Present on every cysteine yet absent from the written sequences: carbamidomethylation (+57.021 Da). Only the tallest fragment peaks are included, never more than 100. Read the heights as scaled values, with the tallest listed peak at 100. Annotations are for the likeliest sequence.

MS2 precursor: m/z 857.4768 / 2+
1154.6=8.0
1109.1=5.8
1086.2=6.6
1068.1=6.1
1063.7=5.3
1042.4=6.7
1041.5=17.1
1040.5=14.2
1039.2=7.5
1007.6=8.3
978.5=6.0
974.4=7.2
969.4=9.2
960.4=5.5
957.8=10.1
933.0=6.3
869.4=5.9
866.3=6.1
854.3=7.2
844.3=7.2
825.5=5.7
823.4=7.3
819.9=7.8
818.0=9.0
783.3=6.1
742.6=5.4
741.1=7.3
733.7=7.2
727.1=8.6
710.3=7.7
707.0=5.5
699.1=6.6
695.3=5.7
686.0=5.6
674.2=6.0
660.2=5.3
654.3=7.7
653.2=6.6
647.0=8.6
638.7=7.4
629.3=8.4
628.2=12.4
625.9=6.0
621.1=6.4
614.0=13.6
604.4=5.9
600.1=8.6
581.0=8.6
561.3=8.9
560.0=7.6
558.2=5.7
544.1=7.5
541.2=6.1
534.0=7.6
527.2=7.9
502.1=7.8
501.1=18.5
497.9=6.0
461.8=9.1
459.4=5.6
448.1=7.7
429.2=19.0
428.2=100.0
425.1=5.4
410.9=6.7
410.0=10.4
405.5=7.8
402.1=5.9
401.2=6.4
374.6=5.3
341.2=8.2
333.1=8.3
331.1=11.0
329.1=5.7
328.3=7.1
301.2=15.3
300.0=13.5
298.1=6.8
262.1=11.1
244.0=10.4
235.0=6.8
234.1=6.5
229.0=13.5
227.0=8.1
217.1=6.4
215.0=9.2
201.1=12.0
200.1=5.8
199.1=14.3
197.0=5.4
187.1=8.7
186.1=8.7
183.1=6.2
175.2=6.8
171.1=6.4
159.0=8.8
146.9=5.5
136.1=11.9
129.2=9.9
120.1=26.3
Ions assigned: 146.9 y1, 244.0 b2-18, 262.1 b2, 331.1 y3, 333.1 b3, 410.0 y4-18, 428.2 y4, 429.2 y4 M+1, 448.1 b4, 541.2 y5, 544.1 b5-17, 561.3 b5, 628.2 y6, 674.2 b6, 727.1 y14(2+) or b7-18, 854.3 y8, 969.4 y9, 1040.5 y10
Assignment: FNADLLADLLSIPPSK
Confidence in the match: near certain
Molecular formula: C79H128N18O24 | Theoretical neutral mass: 1712.9349 Da | Mass error: +2.4 ppm | Intensity explained: 29% | Cleavages seen: 12 of 15 | Protein's organism: Drosophila melanogaster | Precursor neutral mass: 1712.939 Da | Residues whose order the peaks leave open: F1-N2, P14-S15

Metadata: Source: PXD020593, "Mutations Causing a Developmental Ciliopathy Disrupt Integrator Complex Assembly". The study covers Drosophila melanogaster and Homo sapiens. Experimental condition: strain: S2. Proteins were proteolysed with trypsin. Spectrometer: Orbitrap Fusion. Fragments were measured at unit resolution, so match them within 0.5 m/z.